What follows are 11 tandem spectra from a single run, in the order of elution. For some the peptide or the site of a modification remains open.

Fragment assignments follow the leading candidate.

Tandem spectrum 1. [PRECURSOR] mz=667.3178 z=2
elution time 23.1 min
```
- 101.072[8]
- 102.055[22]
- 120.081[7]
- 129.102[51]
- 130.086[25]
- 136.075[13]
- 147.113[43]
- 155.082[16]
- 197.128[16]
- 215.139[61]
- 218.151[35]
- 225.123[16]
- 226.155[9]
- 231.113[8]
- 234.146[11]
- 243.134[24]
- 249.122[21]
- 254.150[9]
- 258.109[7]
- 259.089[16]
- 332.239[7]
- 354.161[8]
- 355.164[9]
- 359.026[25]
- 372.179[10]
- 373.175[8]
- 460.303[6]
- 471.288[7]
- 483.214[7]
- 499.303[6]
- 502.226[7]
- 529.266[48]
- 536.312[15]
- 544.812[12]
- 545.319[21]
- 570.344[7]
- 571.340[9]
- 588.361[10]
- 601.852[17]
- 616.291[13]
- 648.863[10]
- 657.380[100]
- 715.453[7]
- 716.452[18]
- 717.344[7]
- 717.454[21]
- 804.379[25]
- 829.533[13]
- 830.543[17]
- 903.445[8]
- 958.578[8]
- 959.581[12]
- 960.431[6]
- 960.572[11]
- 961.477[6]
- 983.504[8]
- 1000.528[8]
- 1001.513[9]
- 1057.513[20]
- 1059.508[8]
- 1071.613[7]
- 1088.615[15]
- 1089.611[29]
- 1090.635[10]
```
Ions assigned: -
Interpretation: no confident match

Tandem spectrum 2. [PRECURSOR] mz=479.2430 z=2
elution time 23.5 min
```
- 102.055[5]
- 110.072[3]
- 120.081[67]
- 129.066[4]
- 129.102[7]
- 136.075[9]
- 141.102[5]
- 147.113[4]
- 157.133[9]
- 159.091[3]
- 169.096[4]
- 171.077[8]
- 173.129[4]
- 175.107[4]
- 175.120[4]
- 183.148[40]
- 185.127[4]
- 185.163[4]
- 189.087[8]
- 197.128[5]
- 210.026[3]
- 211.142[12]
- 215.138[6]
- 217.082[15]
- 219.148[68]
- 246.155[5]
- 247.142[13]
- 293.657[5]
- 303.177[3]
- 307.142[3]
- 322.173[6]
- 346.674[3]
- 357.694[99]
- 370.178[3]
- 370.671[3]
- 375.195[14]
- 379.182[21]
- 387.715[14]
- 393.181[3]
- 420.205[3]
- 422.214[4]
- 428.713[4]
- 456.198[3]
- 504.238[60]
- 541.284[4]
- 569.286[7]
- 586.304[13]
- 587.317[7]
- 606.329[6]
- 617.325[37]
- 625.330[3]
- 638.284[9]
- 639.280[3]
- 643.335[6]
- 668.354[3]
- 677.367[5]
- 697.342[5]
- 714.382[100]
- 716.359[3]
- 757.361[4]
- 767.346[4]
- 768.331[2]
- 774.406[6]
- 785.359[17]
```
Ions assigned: -
Interpretation: no reliable match

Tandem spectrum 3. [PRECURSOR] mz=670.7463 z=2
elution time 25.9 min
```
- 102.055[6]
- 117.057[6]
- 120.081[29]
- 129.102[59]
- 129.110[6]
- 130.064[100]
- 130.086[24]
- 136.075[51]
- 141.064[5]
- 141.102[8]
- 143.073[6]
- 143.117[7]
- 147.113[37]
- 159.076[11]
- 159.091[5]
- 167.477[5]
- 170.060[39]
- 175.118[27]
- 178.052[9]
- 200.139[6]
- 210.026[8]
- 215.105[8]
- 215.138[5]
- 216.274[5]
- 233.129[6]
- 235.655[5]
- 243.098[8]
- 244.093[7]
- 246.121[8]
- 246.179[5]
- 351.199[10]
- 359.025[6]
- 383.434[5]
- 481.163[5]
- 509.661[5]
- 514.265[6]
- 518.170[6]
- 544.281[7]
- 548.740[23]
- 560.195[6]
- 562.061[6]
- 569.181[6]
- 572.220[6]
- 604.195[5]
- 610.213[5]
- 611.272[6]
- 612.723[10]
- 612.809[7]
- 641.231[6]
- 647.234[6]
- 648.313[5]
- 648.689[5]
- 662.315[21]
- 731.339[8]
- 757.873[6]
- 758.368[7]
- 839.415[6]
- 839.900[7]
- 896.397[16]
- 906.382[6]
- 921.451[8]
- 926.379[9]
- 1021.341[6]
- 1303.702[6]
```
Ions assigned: -
Interpretation: none found

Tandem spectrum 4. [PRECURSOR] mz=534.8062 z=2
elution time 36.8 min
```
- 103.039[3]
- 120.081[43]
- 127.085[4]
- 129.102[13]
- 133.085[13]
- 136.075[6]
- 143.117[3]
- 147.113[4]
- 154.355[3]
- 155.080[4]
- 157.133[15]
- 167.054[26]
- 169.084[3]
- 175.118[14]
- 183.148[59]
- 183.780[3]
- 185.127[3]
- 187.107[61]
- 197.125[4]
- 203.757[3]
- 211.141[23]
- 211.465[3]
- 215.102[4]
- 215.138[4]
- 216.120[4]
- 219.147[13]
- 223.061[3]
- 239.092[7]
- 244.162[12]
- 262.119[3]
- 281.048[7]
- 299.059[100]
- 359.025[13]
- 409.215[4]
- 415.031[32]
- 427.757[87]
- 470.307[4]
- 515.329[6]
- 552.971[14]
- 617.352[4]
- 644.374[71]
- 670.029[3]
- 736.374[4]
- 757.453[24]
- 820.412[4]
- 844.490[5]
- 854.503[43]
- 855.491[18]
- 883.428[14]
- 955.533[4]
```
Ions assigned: 175.118: y1 +R, 515.329: y4 +QVI, 644.374: y5 +E, 757.453: y6 +I, 854.503: y7 +P, 427.757: y7²⁺, 215.102: b2 +DV, 187.107: a2
Interpretation: DVPIEQVIR [high, 85%]
Modifications: none | Error: +0.3 ppm | Cleavages seen: 5 of 8 | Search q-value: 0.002

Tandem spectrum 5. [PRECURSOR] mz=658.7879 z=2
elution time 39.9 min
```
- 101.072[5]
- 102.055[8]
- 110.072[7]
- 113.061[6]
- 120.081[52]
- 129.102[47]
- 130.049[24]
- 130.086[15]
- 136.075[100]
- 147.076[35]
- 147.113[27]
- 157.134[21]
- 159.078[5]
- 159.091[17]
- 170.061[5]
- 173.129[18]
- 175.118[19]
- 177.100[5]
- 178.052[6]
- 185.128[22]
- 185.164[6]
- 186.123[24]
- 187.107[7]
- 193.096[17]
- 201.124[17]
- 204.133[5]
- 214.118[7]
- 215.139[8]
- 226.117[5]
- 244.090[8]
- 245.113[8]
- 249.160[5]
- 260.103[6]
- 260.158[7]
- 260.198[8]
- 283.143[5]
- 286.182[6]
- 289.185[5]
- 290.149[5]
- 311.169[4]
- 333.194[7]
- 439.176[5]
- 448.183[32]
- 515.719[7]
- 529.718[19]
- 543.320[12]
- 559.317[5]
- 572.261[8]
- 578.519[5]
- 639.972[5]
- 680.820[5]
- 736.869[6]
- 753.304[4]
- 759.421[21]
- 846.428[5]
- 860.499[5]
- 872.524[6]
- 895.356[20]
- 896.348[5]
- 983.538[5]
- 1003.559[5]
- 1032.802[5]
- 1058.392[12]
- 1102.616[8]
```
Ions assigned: -
Interpretation: none found

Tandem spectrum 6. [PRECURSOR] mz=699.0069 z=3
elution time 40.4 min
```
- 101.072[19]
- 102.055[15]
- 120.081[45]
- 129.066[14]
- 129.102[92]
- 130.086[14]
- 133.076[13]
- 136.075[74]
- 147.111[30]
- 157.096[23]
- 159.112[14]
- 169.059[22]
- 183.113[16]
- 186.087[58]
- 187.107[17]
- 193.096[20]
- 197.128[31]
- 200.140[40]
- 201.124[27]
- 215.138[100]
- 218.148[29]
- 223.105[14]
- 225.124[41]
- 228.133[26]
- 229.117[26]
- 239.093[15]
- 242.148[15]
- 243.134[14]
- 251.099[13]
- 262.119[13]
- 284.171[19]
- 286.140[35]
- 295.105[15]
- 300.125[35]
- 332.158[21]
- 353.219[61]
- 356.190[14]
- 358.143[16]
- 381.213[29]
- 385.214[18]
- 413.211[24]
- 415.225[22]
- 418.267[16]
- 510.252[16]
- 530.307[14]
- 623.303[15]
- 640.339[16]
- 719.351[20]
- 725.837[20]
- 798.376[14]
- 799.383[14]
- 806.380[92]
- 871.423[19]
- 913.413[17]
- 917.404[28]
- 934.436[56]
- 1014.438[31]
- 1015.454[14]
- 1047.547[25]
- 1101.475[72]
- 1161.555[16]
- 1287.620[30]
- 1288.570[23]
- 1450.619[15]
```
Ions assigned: -
Interpretation: unassigned

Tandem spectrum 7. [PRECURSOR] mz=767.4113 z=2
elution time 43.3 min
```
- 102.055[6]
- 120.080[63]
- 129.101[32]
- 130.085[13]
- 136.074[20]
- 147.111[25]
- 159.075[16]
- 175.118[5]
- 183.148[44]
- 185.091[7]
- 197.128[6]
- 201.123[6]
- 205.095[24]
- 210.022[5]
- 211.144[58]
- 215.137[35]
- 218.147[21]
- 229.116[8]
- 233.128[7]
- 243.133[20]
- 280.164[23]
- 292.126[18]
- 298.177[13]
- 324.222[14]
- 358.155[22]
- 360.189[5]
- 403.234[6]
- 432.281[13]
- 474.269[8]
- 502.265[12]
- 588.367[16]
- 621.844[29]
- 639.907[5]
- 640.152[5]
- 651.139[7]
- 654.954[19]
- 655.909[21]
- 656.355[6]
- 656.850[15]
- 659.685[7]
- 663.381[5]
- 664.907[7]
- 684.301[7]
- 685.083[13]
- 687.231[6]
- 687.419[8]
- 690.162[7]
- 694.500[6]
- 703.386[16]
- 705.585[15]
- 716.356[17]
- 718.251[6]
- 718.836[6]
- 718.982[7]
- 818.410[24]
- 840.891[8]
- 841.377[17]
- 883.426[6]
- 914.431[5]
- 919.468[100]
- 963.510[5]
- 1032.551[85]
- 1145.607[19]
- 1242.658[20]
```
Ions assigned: -
Interpretation: unassigned

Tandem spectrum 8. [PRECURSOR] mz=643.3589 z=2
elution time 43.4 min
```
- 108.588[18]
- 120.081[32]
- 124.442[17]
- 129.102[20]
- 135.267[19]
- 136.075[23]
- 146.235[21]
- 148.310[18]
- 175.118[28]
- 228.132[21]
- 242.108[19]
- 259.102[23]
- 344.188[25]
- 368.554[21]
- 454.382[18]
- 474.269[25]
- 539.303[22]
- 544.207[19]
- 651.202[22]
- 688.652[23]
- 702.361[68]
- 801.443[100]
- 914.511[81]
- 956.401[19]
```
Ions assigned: 175.118: y1 +R, 474.269: y4 +EGI, 801.443: y7 +VLD, 259.102: b3 +GSN
Interpretation: GSNLLVLDEGIR [low, 60%]

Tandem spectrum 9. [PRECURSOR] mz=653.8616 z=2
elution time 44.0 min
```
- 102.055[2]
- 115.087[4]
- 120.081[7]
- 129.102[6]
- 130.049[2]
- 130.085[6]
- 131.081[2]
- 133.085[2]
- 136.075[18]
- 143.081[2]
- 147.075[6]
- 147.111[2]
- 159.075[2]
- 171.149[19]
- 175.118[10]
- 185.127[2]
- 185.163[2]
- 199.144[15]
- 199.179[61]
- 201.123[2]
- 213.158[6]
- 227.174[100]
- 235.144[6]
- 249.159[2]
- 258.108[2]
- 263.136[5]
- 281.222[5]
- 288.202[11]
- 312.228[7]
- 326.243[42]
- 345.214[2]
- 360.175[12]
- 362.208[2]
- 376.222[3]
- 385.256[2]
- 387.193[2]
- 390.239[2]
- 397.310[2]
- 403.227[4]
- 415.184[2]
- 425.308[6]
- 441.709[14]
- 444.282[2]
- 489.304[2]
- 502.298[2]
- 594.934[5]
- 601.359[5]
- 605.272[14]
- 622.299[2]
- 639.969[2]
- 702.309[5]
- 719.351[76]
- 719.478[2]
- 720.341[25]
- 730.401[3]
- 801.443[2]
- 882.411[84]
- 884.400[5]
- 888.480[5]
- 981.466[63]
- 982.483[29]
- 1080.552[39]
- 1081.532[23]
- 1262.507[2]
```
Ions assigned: -
Interpretation: no peptide assigned

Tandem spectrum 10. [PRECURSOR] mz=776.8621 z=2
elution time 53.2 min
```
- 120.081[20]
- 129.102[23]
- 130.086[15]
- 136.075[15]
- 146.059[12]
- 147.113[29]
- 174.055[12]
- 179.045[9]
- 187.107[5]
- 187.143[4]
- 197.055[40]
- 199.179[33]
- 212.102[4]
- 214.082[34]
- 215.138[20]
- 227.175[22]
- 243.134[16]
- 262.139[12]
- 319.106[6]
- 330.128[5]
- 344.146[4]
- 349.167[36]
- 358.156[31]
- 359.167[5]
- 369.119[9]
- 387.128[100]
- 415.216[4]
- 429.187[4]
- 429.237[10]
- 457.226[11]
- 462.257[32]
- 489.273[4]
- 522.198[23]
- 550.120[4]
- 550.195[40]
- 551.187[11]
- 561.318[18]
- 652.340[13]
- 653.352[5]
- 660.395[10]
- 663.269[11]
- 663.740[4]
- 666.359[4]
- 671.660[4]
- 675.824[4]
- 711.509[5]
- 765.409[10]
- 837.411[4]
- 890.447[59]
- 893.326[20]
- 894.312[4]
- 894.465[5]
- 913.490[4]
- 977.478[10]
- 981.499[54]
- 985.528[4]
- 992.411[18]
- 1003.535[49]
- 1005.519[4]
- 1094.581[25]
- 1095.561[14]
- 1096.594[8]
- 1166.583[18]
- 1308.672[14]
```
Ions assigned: -
Interpretation: unidentified

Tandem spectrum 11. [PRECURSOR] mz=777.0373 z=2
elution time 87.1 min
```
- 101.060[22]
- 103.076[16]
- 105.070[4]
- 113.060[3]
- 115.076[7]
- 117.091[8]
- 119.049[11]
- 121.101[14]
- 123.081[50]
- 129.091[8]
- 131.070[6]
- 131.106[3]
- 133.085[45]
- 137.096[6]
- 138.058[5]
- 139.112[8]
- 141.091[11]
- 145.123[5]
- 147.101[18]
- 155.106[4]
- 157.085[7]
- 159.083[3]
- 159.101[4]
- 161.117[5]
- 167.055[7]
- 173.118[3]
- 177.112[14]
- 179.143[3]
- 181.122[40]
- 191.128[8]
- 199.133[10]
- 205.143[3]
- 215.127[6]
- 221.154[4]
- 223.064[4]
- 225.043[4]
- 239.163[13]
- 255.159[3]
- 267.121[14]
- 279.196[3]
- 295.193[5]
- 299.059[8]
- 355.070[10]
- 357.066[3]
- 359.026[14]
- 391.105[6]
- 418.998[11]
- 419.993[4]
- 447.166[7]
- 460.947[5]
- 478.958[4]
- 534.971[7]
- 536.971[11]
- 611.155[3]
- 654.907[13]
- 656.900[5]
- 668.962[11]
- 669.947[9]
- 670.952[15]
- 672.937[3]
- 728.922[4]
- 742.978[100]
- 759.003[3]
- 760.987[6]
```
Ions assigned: -
Interpretation: no confident match

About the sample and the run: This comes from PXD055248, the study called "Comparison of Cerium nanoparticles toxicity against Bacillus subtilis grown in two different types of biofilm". This sample is of Bacillus subtilis origin. Cell pellets lysed in urea/CTAB buffer, proteins embedded in photopolymerised polyacrylamide plugs, reduced, alkylated, in-gel trypsin digestion; nanoLC C18 (nanoACQUITY) coupled to Q Exactive Plus, positive mode, top-10 data-dependent HCD. Recorded for this sample: strain: NCIB3610. Peptides were generated by digestion with trypsin.